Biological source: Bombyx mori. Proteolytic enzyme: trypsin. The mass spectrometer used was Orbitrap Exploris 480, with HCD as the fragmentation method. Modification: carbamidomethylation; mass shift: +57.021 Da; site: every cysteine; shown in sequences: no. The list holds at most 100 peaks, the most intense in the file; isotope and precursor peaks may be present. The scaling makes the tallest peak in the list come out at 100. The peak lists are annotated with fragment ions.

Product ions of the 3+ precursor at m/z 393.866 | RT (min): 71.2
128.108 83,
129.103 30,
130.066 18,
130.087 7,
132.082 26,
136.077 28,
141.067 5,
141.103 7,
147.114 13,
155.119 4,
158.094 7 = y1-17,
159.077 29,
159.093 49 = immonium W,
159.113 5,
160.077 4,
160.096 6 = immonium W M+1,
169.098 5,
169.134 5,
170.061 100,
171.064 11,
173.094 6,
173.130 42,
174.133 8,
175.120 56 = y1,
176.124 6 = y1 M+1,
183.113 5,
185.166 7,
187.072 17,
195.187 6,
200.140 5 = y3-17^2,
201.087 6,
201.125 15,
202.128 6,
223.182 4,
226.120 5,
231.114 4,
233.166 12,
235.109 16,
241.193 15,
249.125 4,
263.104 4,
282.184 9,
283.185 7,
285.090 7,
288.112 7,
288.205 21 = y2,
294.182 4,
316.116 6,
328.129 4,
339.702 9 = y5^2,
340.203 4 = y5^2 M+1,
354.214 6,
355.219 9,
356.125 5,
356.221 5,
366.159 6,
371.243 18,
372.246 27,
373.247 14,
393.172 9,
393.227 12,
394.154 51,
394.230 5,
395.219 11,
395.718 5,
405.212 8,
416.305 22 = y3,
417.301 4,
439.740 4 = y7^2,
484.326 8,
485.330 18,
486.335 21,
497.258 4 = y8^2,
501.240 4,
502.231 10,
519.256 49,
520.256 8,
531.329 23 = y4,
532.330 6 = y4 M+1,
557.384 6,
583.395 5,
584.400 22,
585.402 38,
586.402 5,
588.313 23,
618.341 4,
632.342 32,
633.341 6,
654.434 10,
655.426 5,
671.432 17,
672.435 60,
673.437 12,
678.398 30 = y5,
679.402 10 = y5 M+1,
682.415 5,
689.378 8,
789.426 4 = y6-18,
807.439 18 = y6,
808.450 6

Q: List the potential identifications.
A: WDAEFDKLR
Chance of being right: 99%

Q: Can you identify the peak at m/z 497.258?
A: The peak at m/z 497.258 is assigned to y8^2, which represents the last 8 residues (DAEFDKLR), charge 2+.

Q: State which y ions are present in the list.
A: y1, y2, y3, y4, y5, y6, y7 and y8.

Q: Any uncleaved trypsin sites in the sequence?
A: Missed sites: 1, after K7.

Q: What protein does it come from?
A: AP-3 complex subunit beta (A0A8R2R759), residues 945 to 953.